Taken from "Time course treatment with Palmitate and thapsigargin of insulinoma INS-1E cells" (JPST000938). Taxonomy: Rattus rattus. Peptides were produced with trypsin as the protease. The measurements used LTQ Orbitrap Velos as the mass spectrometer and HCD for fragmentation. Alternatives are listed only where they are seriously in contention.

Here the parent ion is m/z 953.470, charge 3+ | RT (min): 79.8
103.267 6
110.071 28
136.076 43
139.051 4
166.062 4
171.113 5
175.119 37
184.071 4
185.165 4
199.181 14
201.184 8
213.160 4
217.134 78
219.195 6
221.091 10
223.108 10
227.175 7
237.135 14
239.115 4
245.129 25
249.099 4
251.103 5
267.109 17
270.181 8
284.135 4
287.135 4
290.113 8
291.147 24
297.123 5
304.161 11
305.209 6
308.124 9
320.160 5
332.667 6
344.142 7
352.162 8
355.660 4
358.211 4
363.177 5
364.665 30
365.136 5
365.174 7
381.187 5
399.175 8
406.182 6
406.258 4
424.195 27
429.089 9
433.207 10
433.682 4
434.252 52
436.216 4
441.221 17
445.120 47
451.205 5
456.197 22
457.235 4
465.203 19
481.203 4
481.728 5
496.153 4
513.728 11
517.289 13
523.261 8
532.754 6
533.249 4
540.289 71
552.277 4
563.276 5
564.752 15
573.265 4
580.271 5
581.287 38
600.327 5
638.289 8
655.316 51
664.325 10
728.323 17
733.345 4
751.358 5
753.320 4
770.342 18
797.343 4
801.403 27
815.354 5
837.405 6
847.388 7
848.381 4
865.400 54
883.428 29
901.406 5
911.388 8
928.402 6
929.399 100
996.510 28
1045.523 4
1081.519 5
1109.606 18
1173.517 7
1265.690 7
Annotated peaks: 110.071 -> Imm-H; 136.076 -> Imm-Y; 171.113 -> internal LG; 175.119 -> y1; 185.165 -> internal VI-CO; 199.181 -> internal II-CO; 213.160 -> internal VI; 217.134 -> internal PF-CO; 221.091 -> internal YG; 223.108 -> internal SY-CO; 227.175 -> internal II; 237.135 -> internal VH; 239.115 -> internal HE-CO; 245.129 -> internal PF; 249.099 -> internal HE-H2O; 251.103 -> internal SY; 267.109 -> internal HE; 270.181 -> internal GVI; 287.135 -> y2-NH3; 290.113 -> internal GSY-H2O; 304.161 -> y2; 305.209 -> intact tag; 308.124 -> internal GSY; 320.160 -> internal YGV; 344.142 -> internal LDD; 352.162 -> internal DVH; 358.211 -> internal PFL; 406.258 -> a1; 424.195 -> y3-NH3; 433.207 -> y7-H2O++; 434.252 -> b1; 441.221 -> y3; 457.235 -> internal ILDD; 481.203 -> internal DVHE; 496.153 -> internal M(ox)M(ox)SN; 517.289 -> b2-CH4SO; 523.261 -> y4-NH3; 540.289 -> y4; 563.276 -> b2-H2O; 581.287 -> b2; 638.289 -> y5-NH3; 655.316 -> y5; 664.325 -> b3-CH4SO; 728.323 -> b3; 751.358 -> b4-CH4SO; 753.320 -> y6-NH3; 770.342 -> y6; 797.343 -> b4-H2O; 815.354 -> b4; 865.400 -> b5-CH4SO; 883.428 -> y7; 901.406 -> a5; 911.388 -> b5-H2O; 929.399 -> b5; 996.510 -> y8; 1109.606 -> y9; 1173.517 -> b7; 1265.690 -> y11
Interpretation: (itraq8)-EM(ox)M(ox)SNPFLGSYGVIILDDVHER (secure)
Formula: C118[13C]7H196N31[15N]O40S2
Calculated monoisotopic mass: 2857.3933 Da
Explained intensity: 73%
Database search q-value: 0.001
Protein: Putative pre-mRNA-splicing factor ATP-dependent RNA helicase DHX32 (Dhx32, A6HX39)
Observed mass: 2857.388 Da
Residues whose order the peaks leave open: P6-F7, L8-Y11, G12-V13